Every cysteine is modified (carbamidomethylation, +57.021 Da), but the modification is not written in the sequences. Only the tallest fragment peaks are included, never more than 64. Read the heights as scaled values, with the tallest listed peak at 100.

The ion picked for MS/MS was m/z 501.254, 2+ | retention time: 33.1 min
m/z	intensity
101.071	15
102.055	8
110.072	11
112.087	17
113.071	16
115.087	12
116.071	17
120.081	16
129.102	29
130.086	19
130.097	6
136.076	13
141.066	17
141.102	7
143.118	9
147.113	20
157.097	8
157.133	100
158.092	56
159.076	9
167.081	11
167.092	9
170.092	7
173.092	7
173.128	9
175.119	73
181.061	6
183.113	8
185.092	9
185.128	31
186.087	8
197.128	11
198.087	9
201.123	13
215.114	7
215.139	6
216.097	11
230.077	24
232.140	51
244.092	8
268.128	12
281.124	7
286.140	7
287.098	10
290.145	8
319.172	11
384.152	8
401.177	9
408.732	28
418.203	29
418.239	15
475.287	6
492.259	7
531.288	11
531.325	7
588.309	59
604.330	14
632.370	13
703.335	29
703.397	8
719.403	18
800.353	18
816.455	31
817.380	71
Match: ALNDGIQDR (99%)
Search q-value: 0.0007
Assignments: a2 (157.133), y1 (175.119), y7 (817.380), y5 (588.309), y1-17 (158.092), b2 (185.128), y6 (703.335), y3 (418.203), internal-ND (230.077), y7-17 (800.353), immonium R-17 (112.087), immonium Q (101.071), internal-QD-28 (216.097), y4 (531.288), internal-NDG (287.098), y3-17 (401.177), y2 (290.145), internal-QD (244.092), internal-DGI (286.140)
Probable second peptide in the scan: NAPSTIVGSR, charge 2, m/z 501.27; its peaks: b2 (186.087), y3 (319.172), y4 (418.239), y5 (531.325), y6 (632.370), y7 (719.403), y8 (816.455)

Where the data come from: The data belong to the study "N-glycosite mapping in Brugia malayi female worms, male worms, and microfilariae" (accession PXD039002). The origin of the sample is Brugia malayi. Sample details: material: microfilariae; time: microfilariae; treatment: PNGase F deglycosylation in 18O water; extract: total tryptic peptides (no enrichment). The digestion used trypsin. Fragment spectra were generated by HCD and measured on Q Exactive.